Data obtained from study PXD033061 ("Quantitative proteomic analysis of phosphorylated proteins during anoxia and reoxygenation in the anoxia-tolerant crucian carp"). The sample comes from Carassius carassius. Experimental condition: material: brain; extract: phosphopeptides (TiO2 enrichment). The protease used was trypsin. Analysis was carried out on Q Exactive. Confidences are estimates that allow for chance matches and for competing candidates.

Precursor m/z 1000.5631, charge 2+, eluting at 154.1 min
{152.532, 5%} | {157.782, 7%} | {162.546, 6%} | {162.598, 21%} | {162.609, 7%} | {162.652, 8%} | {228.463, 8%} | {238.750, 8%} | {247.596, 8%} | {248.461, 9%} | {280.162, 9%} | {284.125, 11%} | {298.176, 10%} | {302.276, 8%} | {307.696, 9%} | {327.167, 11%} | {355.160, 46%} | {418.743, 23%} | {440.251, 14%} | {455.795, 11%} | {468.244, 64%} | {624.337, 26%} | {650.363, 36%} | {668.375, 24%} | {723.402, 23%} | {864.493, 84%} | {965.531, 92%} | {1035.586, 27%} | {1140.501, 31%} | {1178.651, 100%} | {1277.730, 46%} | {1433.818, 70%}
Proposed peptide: [Gln->pyro-Glu]-QTAGIIGVVNVTPVPGELPR
Reliability: high
Mods: cyclisation to pyroglutamate on the N-terminus
Calculated mass: 1999.1102 Da
Error: +0.7 ppm
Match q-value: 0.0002
Neutral mass: 1999.112 Da
Peak labels:
{152.532, 5%} "unknown" | {157.782, 7%} "unknown" | {162.546, 6%} "unknown" | {162.598, 21%} "unknown" | {162.609, 7%} "unknown" | {162.652, 8%} "unknown" | {228.463, 8%} "unknown" | {238.750, 8%} "unknown" | {247.596, 8%} "unknown" | {248.461, 9%} "unknown" | {280.162, 9%} "unknown" | {284.125, 11%} "b3" | {298.176, 10%} "internal VTP" | {302.276, 8%} "unknown" | {307.696, 9%} "unknown" | {327.167, 11%} "unknown" | {355.160, 46%} "unknown" | {418.743, 23%} "unknown" | {440.251, 14%} "unknown" | {455.795, 11%} "unknown" | {468.244, 64%} "unknown" | {624.337, 26%} "b7" | {650.363, 36%} "y6-H2O" | {668.375, 24%} "y6" | {723.402, 23%} "b8" | {864.493, 84%} "y8" | {965.531, 92%} "y9" | {1035.586, 27%} "b11" | {1140.501, 31%} "unknown" | {1178.651, 100%} "y11" | {1277.730, 46%} "y12" | {1433.818, 70%} "y14"